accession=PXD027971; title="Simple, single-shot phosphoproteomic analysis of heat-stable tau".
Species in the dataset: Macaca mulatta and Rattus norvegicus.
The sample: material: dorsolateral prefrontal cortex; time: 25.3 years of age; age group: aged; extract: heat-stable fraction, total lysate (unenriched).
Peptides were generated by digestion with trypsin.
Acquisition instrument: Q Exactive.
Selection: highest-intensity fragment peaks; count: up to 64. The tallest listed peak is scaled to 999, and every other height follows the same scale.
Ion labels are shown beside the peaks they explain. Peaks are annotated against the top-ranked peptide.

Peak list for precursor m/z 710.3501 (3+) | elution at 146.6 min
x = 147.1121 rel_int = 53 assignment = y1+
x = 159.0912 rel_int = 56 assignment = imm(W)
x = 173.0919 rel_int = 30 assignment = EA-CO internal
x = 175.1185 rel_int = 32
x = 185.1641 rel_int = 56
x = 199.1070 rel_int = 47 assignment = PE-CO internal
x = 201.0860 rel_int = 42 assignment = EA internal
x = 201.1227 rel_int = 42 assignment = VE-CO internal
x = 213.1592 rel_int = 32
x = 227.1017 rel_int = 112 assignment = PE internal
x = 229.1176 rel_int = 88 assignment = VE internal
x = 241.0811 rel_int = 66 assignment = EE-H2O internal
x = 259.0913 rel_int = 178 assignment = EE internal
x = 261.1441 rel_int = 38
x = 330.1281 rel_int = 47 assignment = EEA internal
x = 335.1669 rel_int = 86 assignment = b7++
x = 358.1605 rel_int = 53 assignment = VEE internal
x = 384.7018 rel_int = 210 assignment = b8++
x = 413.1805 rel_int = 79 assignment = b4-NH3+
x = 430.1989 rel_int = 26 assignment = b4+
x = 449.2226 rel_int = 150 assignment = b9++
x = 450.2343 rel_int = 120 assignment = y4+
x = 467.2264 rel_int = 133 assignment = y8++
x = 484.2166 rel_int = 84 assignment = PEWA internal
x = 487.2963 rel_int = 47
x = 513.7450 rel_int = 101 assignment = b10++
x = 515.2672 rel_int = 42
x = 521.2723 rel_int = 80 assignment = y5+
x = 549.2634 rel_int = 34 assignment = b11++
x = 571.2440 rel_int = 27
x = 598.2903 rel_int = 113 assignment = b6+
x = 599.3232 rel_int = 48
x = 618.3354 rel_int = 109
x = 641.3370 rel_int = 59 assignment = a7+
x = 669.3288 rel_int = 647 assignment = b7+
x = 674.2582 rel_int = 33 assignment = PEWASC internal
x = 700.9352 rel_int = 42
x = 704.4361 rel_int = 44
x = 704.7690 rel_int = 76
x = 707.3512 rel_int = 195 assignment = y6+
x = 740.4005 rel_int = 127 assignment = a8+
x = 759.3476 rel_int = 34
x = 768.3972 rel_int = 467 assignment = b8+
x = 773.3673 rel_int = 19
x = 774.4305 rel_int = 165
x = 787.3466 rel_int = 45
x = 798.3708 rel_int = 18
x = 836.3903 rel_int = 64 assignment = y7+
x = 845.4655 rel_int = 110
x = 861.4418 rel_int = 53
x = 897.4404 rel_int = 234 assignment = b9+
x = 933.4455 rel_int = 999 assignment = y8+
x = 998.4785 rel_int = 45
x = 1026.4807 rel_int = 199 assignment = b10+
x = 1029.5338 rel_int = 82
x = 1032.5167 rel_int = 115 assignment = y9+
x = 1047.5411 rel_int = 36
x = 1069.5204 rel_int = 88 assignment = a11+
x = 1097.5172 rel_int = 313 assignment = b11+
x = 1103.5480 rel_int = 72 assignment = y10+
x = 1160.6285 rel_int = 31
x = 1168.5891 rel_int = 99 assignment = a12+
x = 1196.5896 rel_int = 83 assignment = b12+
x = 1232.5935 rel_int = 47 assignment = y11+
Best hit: DRASPAAVEEAVPEWASCLK
P(correct): 99%
Elemental formula: C92H145N25O31S | Neutral mass: 2128.028 Da | Residues whose order the peaks leave open: D1-S4, P5-A6, S17-L19